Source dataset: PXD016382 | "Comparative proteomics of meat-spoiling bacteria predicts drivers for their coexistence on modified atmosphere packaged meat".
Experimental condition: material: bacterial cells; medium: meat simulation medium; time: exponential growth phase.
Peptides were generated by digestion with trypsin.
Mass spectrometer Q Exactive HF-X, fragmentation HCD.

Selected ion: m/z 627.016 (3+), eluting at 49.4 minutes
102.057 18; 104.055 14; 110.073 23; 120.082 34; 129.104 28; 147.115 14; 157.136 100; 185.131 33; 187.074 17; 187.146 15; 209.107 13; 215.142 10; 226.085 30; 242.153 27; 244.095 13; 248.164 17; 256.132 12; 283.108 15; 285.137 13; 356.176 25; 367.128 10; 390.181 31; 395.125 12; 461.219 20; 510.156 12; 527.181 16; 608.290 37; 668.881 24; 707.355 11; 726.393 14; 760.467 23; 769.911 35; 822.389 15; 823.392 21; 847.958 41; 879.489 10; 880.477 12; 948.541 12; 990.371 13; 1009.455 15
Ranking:
  AIGVSN[Deamidated]FQIHHLEALTK - 95%
Formula: C85H135N23O25; Intensity explained: 52%; Bonds covered: 8 of 16; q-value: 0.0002; Species: Leuconostoc gasicomitatum; Measured neutral mass: 1878.026 Da
Assignments: a2 157.136, y15(2+) 847.958, y13(2+) 769.911, imm(F) 120.082, b2 185.131, y1-H2O 129.104, b3 242.153, y11(2+) 668.881, imm(H) 110.073, imm(E) 102.057, y2 248.164, internal LT-CO 187.146, y1 147.115, y12(2+) 726.393, y8 948.541, internal LT 215.142